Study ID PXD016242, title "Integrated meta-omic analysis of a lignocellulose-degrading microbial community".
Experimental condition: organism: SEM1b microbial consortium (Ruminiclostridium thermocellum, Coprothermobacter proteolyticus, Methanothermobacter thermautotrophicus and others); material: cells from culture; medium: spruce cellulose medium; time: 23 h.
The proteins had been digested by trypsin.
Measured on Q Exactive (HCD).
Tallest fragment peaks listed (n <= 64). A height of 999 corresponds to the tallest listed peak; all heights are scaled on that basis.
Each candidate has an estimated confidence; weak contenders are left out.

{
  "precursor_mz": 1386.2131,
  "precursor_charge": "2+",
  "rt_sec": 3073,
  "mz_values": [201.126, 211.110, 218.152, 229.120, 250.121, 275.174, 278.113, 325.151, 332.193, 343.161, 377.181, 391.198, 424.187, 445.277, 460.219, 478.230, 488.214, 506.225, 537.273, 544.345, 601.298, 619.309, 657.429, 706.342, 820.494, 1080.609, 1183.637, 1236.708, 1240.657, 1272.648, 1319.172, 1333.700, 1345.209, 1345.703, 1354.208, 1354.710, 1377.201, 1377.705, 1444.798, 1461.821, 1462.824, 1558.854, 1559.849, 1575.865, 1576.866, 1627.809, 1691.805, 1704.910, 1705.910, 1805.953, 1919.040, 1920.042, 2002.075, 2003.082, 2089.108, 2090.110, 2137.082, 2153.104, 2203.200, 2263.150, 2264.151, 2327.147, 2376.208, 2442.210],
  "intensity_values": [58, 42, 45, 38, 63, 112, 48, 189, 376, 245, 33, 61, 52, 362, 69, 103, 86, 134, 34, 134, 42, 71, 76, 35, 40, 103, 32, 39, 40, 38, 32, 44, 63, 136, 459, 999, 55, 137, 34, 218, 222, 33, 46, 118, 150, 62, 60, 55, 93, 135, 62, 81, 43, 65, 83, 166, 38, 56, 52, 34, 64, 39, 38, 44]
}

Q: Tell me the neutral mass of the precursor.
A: 2770.412 Da, the result of (m/z minus 1.00728) times 2.

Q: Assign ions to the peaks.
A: a2 201.13; b2-H2O 211.11; y2 218.15; b2 229.12; int. NY-CO 250.12; y3 275.17; int. NY 278.11; b3-H2O 325.15; y4 332.19; b3 343.16; int. VNY 377.18; int. NYL 391.20; int. PYY 424.19; y5 445.28; a4 478.23; b4-H2O 488.21; b4 506.23; int. PYYL 537.27; y6 544.35; b5-H2O 601.30; b5 619.31; y7 657.43; b6 706.34; y8 820.49; y10 1080.61; y11 1236.71; prec-CH4SO++ 1354.21; prec-CH4SO++ isotope 1354.71; prec-H2O++ 1377.20; prec-NH3++ 1377.71; y13-NH3 1444.80; y13 1461.82; y13 isotope 1462.82; y14 1575.87; y14 isotope 1576.87; b14-CH4SO 1627.81; b14 1691.81; y15 1704.91; y15 isotope 1705.91; y16 1805.95; y17 1919.04; y17 isotope 1920.04; y18-CH4SO 2002.08; y18-CH4SO isotope 2003.08; y19-CH4SO 2089.11; y19-CH4SO isotope 2090.11; y19 2153.10; b19-CH4SO 2263.15; b19-CH4SO isotope 2264.15; b19 2327.15

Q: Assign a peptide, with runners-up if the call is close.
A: EVNYLSM[+15.9949]LTENPQRPYYLVLGGAK (0.99)

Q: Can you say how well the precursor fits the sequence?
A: Referenced to the computed m/z of 1386.2073, the error is +4.2 ppm.

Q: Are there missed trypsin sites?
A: The peptide contains none.